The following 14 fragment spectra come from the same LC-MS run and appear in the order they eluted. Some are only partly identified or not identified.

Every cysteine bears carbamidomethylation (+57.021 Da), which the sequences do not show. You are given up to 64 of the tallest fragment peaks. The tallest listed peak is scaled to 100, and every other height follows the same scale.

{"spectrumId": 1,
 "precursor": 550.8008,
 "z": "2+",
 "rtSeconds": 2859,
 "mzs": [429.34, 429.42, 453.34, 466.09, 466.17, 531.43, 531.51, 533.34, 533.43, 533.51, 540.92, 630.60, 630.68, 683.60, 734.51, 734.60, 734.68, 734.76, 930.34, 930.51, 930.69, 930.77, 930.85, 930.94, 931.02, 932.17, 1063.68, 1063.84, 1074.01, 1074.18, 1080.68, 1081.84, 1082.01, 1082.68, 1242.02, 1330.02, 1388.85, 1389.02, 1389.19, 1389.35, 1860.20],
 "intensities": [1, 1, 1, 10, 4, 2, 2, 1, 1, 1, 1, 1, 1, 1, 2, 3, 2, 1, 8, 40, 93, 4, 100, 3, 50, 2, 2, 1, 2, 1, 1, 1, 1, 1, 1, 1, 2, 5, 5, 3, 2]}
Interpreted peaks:
734.60  y7
930.85  y9
466.09  y9++
Best candidate: GIPVGINSDTK
Confidence: weak

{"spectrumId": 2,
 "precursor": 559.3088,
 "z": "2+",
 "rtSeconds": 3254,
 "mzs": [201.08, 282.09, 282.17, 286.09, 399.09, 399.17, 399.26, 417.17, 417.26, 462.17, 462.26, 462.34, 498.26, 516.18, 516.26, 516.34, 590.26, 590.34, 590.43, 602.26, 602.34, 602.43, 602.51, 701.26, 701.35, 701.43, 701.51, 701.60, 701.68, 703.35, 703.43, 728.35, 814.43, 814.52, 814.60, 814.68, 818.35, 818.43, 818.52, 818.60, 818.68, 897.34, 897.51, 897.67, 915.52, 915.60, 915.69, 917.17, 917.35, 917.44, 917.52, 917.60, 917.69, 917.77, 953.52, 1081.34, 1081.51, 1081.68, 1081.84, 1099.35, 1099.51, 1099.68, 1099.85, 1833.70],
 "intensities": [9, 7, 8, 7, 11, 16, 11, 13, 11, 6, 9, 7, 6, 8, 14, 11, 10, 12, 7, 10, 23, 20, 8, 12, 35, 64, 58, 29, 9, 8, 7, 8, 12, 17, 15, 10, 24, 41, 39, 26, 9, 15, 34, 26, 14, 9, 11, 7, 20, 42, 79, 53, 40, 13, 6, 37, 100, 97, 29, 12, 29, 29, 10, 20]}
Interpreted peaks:
602.34  y5
701.43  y6
814.52  y7
915.52  y8
417.17  b4
516.26  b5
897.67  y8-H2O
286.09  b3-H2O
399.17  b4-H2O
498.26  b5-H2O
953.52  b9-H2O
Best candidate: DSTIVQVVEK
Confidence: strong
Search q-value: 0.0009 | Protein: ATP synthase subunit alpha (atpA, Q6MS92) | Residues: 202-211

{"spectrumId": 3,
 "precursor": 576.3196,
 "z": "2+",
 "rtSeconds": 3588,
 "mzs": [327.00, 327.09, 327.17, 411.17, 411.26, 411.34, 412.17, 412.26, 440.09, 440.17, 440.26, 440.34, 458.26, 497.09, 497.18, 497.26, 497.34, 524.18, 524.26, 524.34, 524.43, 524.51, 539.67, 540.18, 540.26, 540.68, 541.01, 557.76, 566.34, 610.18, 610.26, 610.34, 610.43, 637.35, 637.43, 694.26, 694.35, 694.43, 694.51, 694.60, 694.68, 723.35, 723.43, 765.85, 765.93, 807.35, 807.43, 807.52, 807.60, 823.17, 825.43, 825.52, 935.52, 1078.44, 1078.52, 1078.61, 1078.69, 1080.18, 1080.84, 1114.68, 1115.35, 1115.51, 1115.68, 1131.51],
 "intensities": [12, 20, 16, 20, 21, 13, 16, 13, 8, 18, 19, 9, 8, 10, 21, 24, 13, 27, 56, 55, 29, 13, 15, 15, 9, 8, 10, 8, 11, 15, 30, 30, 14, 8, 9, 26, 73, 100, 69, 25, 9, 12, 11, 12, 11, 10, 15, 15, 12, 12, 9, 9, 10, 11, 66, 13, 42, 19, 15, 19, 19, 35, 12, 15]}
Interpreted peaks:
411.26  y3
524.26  y4
637.43  y5
694.43  y6
807.43  y7
935.52  y8
458.26  b4
327.09  b3-H2O
440.26  b4-H2O
497.26  b5-H2O
610.26  b6-H2O
723.35  b7-H2O
825.52  b8-NH3
Best candidate: ESQIGIITYK
Confidence: very strong
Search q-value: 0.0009 | Protein: Branched-chain amino acid transport system / permease component family protein (TS59_0009, A0AAE2EIU1) | Residues: 543-552

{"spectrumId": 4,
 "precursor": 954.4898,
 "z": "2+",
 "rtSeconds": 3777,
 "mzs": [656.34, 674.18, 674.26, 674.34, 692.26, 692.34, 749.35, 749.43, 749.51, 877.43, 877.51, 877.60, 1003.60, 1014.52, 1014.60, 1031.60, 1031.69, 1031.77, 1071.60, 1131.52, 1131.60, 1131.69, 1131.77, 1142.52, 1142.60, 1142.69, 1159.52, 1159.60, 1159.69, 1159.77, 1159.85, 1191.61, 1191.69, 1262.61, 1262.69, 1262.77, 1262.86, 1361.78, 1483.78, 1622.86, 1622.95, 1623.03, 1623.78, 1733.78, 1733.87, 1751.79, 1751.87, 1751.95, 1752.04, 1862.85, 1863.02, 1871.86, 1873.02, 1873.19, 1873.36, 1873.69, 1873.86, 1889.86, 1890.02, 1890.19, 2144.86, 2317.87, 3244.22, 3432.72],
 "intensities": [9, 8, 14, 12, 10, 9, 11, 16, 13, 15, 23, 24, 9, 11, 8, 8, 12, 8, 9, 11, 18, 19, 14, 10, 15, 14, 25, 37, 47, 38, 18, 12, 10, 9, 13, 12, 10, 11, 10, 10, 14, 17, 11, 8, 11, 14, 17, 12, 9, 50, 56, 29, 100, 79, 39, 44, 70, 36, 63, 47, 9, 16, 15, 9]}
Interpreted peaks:
749.43  y6
877.60  y8
1191.61  y11
1262.69  y12
1361.78  y13
1623.03  y15
1751.87  y16
1031.69  b9
1159.69  b11
1483.78  b14
1733.87  b16
1014.52  b9-NH3
1071.60  b10-NH3
1142.60  b11-NH3
1003.60  a9
1131.69  a11
Best candidate: REFNVATNVGAPQVSYR
Confidence: strong
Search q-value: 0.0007 | Protein: Elongation factor G (fusA, Q6MU82) | Residues: 465-481

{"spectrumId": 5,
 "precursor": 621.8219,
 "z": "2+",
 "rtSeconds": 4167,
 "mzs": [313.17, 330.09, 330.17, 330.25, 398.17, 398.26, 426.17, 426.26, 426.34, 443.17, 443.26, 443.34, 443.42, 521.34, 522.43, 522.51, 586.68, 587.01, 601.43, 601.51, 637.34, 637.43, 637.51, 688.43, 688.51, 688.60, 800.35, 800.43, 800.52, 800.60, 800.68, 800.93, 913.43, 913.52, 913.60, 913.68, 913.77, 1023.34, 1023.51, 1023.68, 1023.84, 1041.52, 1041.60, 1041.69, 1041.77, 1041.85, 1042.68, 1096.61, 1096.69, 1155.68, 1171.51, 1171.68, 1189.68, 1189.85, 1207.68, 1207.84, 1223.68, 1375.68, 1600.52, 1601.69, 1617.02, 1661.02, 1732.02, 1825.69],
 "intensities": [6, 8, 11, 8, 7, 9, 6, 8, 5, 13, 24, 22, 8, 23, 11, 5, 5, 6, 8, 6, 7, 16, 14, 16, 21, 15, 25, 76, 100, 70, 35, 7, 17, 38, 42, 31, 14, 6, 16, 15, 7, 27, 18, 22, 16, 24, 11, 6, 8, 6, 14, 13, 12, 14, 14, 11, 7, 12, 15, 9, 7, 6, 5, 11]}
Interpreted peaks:
637.43  y5
800.52  y6
913.60  y7
1041.52  y8
521.34  y8++
1155.68  y9
330.17  b3
443.26  b4
1096.69  b9
1023.68  y8-H2O
313.17  b3-NH3
426.26  b4-NH3
Best candidate: SNQIYDYIVK
Confidence: very strong
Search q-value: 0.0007 | Protein: Lipoprotein (TS59_0109, A0AAE2JT54) | Residues: 289-298

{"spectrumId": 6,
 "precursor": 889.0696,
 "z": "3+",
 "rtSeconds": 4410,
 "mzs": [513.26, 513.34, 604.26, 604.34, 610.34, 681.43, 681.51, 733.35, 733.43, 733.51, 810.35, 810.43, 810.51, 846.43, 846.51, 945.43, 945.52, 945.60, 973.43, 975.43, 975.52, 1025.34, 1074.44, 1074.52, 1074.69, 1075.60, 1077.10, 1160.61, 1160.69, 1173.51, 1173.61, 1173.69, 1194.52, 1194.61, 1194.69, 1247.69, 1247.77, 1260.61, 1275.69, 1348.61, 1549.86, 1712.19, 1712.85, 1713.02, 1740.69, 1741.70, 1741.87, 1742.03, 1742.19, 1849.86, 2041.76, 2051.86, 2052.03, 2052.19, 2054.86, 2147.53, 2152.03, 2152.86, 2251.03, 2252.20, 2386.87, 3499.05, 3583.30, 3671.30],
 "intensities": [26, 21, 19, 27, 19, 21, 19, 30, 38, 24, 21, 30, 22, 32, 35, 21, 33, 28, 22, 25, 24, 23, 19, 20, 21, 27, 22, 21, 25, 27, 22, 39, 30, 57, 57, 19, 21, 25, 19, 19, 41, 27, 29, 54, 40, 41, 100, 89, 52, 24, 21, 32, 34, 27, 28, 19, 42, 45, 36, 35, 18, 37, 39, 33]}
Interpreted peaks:
610.34  y5
681.43  y6
810.43  y7
973.43  y8
1074.69  y9
1260.61  y11
1849.86  y18
2052.03  y20
1077.10  y21++
513.26  b6
Best candidate: TGGVVVTTTGDGGSSEGETYEAMNFAK
Confidence: strong
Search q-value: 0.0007 | Protein: Pyruvate dehydrogenase E1 component subunit alpha (pdhA, A0AAE2EIG2) | Residues: 156-182

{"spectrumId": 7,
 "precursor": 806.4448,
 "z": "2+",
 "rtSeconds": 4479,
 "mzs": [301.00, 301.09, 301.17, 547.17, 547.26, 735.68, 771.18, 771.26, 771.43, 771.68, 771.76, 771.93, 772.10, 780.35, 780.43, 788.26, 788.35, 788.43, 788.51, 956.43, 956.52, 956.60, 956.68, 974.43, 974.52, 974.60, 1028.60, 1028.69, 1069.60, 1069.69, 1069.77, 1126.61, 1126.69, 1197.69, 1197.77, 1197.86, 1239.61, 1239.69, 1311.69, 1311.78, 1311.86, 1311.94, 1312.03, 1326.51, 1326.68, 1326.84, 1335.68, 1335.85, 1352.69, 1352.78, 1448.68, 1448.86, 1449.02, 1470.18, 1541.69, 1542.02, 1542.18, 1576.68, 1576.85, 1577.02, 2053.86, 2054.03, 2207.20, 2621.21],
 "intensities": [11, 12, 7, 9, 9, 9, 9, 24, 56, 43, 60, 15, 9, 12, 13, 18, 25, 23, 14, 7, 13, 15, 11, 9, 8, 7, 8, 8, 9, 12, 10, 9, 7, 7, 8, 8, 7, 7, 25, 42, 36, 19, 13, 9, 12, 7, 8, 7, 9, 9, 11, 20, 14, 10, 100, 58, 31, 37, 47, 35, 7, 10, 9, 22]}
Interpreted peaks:
956.60  y8
1069.69  y9
1197.77  y10
1311.78  y11
1448.86  y12
301.09  b2
1126.61  b9
1239.69  b10
1352.69  b11
1335.68  b11-NH3
Best candidate: YHNQLNDQILLIK
Confidence: strong
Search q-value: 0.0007 | Protein: UvrABC system protein C (uvrC, Q6MTU8) | Residues: 525-537

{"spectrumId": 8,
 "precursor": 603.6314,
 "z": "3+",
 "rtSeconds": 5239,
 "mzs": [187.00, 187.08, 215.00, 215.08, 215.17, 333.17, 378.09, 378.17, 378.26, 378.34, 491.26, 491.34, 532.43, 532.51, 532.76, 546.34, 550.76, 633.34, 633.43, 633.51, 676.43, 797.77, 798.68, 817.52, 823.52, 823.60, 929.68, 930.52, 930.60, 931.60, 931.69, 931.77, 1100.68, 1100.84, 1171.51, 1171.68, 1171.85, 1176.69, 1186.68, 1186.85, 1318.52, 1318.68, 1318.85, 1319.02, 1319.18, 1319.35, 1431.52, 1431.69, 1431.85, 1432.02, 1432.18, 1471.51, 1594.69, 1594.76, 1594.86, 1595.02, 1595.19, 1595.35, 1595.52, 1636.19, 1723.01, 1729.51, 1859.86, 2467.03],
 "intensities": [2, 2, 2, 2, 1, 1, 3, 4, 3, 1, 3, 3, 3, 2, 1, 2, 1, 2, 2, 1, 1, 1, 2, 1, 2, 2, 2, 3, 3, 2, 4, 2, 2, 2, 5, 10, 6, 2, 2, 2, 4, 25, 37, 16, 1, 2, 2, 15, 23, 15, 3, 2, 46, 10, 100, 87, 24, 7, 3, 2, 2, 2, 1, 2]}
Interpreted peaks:
633.43  y6
1100.68  y10
1171.68  y11
1318.85  y12
1431.85  y13
1594.86  y14
215.08  b2
378.17  b3
491.26  b4
1176.69  b10
Best candidate: DVYIFACHGLFNGPAK
Confidence: strong
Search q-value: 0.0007 | Protein: ribose-phosphate diphosphokinase (prs, A0AAE2EI75) | Residues: 252-267

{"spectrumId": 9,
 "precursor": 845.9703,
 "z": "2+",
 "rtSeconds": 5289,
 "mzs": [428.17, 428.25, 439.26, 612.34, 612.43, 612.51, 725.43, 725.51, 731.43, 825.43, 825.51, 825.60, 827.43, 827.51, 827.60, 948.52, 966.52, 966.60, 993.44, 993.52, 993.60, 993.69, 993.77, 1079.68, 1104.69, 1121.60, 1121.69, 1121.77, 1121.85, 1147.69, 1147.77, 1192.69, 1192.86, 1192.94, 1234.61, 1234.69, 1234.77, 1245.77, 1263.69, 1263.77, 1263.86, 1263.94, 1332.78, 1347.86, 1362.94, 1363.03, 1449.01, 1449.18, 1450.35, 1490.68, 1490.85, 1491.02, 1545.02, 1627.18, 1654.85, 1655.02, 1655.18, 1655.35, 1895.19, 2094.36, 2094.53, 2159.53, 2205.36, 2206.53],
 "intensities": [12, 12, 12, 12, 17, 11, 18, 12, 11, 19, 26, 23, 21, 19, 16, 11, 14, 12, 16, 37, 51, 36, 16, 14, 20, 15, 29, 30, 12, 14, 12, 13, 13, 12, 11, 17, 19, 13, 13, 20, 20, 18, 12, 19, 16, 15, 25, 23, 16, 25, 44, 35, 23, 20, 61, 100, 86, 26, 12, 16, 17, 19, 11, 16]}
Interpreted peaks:
428.25  y4
612.43  y6
725.51  y7
993.60  y9
1121.77  y10
1234.77  y11
1347.86  y12
1449.01  y13
966.52  b8
1079.68  b9
1192.69  b10
1263.77  b11
1104.69  y10-NH3
948.52  b8-H2O
1245.77  b11-H2O
1332.78  b12-H2O
1545.02  b14 or y14-NH3
Best candidate: EITLLQHMILASHGK
Confidence: very strong
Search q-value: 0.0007 | Protein: OB-fold nucleic acid binding domain protein (TS59_0545, A0AAE2EI10) | Residues: 253-267

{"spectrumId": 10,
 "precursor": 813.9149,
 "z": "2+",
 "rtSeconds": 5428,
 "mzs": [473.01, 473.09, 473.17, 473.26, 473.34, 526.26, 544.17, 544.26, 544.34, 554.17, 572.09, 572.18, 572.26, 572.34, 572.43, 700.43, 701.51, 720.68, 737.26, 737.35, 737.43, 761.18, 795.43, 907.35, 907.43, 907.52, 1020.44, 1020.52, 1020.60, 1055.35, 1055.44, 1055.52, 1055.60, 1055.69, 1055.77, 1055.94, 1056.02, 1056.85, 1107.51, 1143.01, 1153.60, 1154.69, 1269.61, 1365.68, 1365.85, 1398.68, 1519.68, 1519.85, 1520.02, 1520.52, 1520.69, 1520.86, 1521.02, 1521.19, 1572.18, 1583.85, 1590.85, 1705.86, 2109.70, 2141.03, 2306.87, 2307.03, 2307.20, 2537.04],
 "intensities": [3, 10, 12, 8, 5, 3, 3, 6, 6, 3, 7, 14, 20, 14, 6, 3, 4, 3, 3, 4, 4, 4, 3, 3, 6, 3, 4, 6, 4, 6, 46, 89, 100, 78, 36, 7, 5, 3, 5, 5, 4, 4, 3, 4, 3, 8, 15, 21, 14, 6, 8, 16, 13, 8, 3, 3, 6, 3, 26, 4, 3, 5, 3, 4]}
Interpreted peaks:
701.51  y6
1055.60  y9
1154.69  y10
1269.61  y11
1398.68  y12
473.17  b4
572.26  b5
1153.60  b10
554.17  b5-H2O
544.26  a5
Best candidate: DIEDVPQEVQDVLK
Confidence: strong
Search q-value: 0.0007 | Protein: Lon protease (lon, Q6MTF4) | Residues: 763-776

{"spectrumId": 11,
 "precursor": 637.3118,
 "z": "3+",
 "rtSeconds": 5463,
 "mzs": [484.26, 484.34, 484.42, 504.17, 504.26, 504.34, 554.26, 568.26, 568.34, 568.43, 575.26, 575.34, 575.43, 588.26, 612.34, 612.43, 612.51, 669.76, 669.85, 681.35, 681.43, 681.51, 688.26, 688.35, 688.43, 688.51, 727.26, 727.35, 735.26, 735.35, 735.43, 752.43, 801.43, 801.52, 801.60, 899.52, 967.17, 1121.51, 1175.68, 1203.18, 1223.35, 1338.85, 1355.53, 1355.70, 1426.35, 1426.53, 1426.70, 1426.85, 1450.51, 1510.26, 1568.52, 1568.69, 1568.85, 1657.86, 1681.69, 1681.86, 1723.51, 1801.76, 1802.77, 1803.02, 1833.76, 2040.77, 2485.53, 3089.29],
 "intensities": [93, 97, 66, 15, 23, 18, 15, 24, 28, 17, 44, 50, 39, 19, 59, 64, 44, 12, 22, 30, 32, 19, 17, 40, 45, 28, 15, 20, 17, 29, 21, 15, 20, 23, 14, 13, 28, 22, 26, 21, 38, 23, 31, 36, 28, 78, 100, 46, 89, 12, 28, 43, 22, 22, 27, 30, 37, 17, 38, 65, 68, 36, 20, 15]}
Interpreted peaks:
484.34  y4
612.43  y6
1175.68  y11
588.26  y11++
1338.85  y12
669.85  y12++
1568.69  y14
1681.86  y15
735.35  b6
1355.70  b12
1426.70  b13
554.26  b5-H2O
Best candidate: DLLTEYDFDGEGAPVIR
Confidence: strong
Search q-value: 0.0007 | Protein: Elongation factor Tu (tuf, Q6MU81) | Residues: 156-172

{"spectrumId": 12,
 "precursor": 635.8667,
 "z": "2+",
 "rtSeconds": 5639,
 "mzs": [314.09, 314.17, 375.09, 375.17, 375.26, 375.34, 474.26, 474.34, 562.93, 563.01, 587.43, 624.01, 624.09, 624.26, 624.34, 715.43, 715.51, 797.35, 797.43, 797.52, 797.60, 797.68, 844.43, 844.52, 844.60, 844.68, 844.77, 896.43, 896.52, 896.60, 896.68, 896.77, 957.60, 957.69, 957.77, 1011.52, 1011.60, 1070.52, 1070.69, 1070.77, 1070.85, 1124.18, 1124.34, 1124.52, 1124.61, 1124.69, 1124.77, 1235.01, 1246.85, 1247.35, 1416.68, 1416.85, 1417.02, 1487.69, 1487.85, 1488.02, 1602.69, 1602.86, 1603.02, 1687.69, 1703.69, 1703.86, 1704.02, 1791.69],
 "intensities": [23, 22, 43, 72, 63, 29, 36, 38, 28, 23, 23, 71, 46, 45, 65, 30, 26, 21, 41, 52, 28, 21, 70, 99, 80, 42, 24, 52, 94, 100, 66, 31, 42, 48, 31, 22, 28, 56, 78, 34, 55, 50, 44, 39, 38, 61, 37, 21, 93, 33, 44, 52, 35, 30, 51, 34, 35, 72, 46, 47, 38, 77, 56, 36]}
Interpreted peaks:
375.17  y3
474.34  y4
587.43  y5
715.43  y6
844.52  y7
957.69  y8
1070.69  y9
314.09  b3
797.52  b7
896.60  b8
1011.60  b9
1124.69  b10
Best candidate: AELLEQLVDIK
Confidence: strong
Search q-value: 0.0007 | Protein: Uncharacterized protein (TS59_0634, A0AAE2EHT0) | Residues: 82-92

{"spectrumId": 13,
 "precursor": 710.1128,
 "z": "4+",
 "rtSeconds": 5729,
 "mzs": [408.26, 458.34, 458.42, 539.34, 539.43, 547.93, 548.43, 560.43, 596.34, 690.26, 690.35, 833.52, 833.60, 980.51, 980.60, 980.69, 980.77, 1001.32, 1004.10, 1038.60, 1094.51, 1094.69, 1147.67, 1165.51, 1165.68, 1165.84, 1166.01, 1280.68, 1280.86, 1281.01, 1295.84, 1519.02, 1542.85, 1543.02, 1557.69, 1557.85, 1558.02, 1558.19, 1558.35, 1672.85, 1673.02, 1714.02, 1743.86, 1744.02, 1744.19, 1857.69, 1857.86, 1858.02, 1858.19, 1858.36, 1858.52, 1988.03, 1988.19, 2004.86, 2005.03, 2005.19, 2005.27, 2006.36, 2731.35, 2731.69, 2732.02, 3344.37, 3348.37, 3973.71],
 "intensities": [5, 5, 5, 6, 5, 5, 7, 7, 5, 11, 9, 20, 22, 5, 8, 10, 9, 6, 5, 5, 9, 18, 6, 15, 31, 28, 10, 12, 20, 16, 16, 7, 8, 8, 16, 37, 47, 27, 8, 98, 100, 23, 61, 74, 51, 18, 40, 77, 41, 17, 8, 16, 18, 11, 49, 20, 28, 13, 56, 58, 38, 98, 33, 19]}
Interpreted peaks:
458.34  y4
1295.84  y12
1558.02  y14
1673.02  y15
1744.02  y16
1858.02  y17
2005.03  y18
1038.60  y19++
560.43  b5
833.60  b8
980.69  b9
1094.69  b10
547.93  b10++
1165.68  b11
1280.86  b12
1543.02  b14
539.43  y5-H2O
1988.19  y18-NH3
1147.67  b11-H2O
Best candidate: LHPLVTTAFNADFDGDQMAVHVPITK
Confidence: strong
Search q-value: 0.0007 | Protein: DNA-directed RNA polymerase subunit beta' (rpoC, Q6MRX5) | Residues: 492-517

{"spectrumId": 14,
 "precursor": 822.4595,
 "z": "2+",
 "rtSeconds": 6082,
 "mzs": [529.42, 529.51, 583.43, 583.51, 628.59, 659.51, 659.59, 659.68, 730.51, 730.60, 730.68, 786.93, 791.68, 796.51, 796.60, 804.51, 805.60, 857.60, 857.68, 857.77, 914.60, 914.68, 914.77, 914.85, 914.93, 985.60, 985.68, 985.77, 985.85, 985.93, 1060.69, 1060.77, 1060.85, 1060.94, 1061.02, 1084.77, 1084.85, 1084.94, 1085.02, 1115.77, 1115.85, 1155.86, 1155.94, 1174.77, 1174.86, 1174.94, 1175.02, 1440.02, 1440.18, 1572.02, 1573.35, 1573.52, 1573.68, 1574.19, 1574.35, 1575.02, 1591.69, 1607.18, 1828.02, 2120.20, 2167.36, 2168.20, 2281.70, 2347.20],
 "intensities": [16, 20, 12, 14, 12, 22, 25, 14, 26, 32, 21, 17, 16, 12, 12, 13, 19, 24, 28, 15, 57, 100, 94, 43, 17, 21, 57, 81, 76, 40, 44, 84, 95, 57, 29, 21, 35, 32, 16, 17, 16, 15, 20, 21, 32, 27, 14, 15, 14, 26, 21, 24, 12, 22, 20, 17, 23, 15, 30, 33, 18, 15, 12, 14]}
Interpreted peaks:
529.51  y5
628.59  y6
857.68  y8
914.68  y9
985.77  y10
1084.85  y11
1155.94  y12
659.59  b6
730.60  b7
1115.77  b11
Best candidate: LLDFAVAGDNVGALLR
Confidence: strong
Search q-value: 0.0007 | Protein: Elongation factor Tu (tuf, Q6MU81) | Residues: 266-281

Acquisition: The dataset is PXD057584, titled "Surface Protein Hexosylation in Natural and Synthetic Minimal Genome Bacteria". Organisms in this study: Mycoplasmoides genitalium G37 and Mycoplasma mycoides subsp. capri str. GM12. Digestion enzyme: trypsin. Acquisition was done on LTQ Orbitrap Velos Pro. Fragments were measured at unit resolution, so match them within 0.5 m/z.